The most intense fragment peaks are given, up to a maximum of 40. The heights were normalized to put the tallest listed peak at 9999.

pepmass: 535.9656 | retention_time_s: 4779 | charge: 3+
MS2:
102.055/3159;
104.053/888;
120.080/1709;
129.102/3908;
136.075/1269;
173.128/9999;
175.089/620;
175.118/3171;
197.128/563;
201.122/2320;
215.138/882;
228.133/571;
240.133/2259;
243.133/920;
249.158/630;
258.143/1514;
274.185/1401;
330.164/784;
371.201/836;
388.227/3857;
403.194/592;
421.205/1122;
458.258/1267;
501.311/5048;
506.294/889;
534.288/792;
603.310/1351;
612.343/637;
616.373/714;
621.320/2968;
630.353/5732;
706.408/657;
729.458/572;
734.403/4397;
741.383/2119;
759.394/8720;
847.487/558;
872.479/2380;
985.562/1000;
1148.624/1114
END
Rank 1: SLEKYIIEELNVR (prob. 99%)
Monoisotopic mass: 1604.8774 Da
From protein: Isoleucine--tRNA ligase, cytoplasmic (IARS1, P41252)
Protein's organism: Homo sapiens
Precursor neutral mass: 1604.875 Da
Stretches of unproven order: S1-L2
Peak identities: 175.12: y1, 274.19: y2, 388.23: y3, 501.31: y4, 630.35: y5, 759.39: y6, 872.48: y7, 985.56: y8, 1148.62: y9, 201.12: b2, 330.16: b3, 458.26: b4, 621.32: b5, 734.40: b6, 847.49: b7, 371.20: y3-NH3, 612.34: y5-H2O, 741.38: y6-H2O, 603.31: b5-H2O, 173.13: a2, 706.41: a6, 215.14: internal-LE-CO, 228.13: internal-LN, 240.13: internal-EK-H2O, 243.13: internal-LE, 258.14: internal-EK, 403.19: internal-EKY-H2O, 421.21: internal-EKY, 534.29: internal-LEKY, 102.06: E immonium, 136.08: Y immonium

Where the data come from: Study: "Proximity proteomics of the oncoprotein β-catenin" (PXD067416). The sample originates from Homo sapiens. Experimental condition: strain: HEK293T; material: cells, streptavidin pull-down of biotinylated proteins; treatment: biotin; dose: 500 µM biotin; time: 3 h biotin labelling; medium: DMEM with 10% fetal bovine serum. Digestion protease: trypsin. Which instrument and fragmentation? LTQ Orbitrap Velos and HCD.